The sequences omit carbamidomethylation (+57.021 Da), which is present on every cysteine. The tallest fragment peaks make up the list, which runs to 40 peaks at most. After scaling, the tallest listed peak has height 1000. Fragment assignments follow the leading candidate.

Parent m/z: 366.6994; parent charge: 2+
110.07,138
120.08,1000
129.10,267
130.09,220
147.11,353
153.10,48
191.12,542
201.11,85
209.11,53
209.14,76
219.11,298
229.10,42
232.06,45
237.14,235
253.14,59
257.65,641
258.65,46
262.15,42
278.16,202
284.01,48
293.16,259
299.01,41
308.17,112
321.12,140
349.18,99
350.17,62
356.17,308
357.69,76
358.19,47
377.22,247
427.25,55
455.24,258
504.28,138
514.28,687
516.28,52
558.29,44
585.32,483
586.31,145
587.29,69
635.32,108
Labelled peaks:
147.11 → y1
278.16 → y2
377.22 → y3
514.28 → y4
257.65 → y4^2
585.32 → y5
293.16 → y5^2
219.11 → b2
356.17 → b3
455.24 → b4
129.10 → y1-H2O
130.09 → y1-NH3
191.12 → a2
427.25 → a4
357.69 → precursor-H2O^2
358.19 → precursor-NH3^2
209.11 → internal AH
209.14 → internal HV-CO
237.14 → internal HV
308.17 → internal AHV
110.07 → imm H
120.08 → imm F
Peptide matches: {"FAHVMK": "very high, 98%"}
Mods: none
Calculated monoisotopic mass: 731.3789 Da
From protein: Procollagen galactosyltransferase 2 (COLGALT2, Q8IYK4)
Taxon: Homo sapiens
Order not shown by the fragments: none

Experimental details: Sample organism: Homo sapiens. The protease used was trypsin. Fragmentation method: HCD.